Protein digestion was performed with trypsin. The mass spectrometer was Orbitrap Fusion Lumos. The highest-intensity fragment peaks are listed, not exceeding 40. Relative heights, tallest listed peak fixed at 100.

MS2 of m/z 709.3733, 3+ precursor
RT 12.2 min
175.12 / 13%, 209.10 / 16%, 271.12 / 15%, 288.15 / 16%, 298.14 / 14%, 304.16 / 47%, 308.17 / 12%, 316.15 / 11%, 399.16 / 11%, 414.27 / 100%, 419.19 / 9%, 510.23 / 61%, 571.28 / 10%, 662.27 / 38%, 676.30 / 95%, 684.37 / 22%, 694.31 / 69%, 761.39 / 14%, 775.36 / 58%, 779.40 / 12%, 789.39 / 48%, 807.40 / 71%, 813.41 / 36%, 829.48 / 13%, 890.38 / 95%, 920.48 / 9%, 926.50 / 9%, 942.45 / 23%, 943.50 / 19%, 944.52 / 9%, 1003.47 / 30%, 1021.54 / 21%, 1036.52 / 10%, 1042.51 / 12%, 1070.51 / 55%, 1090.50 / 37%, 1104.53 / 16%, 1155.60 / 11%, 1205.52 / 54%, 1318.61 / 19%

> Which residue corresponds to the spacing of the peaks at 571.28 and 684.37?
The interval measures 113.09 and matches leucine or isoleucine (L/I), residue mass 113.08.

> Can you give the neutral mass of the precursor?
2125.098 Da = 3 × (m/z − 1.00728).

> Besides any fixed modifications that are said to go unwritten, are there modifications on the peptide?
None to report.

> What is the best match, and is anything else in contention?
1. MRPWLEEQINSNTIPGLK: confident

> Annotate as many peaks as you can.
y_4 = 414.27, y_8 = 829.48, b_2 = 288.15, b_4 = 571.28, b_5 = 684.37, b_6 = 813.41, b_7 = 942.45, b_8 = 1070.51, y_9-NH3 = 926.50, b_2-NH3 = 271.12, a_8 = 1042.51

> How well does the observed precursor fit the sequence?
Compared with the calculated m/z (709.3736), the error amounts to -0.4 ppm.